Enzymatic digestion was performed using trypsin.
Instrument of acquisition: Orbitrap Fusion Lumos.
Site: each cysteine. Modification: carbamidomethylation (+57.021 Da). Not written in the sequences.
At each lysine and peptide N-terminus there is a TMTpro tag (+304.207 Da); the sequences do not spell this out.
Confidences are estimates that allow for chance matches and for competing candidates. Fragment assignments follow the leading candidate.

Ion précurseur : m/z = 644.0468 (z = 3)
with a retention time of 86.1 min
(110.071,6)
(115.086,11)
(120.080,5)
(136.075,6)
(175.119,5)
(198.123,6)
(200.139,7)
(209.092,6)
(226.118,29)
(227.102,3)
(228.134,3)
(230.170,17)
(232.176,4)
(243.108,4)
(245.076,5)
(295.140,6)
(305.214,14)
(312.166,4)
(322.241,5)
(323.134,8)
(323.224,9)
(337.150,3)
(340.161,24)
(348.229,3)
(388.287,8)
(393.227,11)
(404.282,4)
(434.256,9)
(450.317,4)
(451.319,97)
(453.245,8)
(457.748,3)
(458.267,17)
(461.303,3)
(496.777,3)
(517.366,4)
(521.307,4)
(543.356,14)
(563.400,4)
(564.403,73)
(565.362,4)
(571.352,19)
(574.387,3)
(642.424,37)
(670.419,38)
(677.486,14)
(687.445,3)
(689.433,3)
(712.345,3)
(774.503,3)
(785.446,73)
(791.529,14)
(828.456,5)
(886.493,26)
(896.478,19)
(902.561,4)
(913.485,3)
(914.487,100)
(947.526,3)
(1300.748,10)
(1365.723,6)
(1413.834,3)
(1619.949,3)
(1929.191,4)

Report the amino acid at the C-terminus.
That is lysine (K).

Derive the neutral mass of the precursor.
The neutral mass is 1929.119 Da, from (m/z − 1.00728) × 3.

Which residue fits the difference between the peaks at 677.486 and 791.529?
It works out to 114.043, which fits asparagine (N) (residue mass 114.043).

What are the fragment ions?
{"110.071": "imm H", "198.123": "PQ-CO internal", "200.139": "NL-CO internal", "209.092": "EP-H2O internal", "226.118": "PQ internal", "227.102": "EP internal", "228.134": "NL internal", "243.108": "QN internal", "245.076": "DE internal", "305.214": "intact tag", "340.161": "PQN internal", "393.227": "b4++", "451.319": "y1", "453.245": "PQNL internal", "457.748": "b5++", "458.267": "b1", "543.356": "a2", "564.403": "y2", "571.352": "b2", "642.424": "a3", "670.419": "b3", "677.486": "y3", "774.503": "y4-NH3", "785.446": "b4", "791.529": "y4", "886.493": "a5", "896.478": "b5-H2O", "902.561": "y5-NH3", "914.487": "b5"}

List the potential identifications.
H(+15.99)LVDEPQNLIK (confidence 0.90)

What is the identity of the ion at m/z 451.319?
The ion y1 accounts for m/z 451.319: the last residue (K), charge 1+.

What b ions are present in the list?
b1, b2, b3, b4 and b5.

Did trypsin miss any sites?
The peptide contains none.

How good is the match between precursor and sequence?
Calculated m/z: 644.0466; error: +0.3 ppm.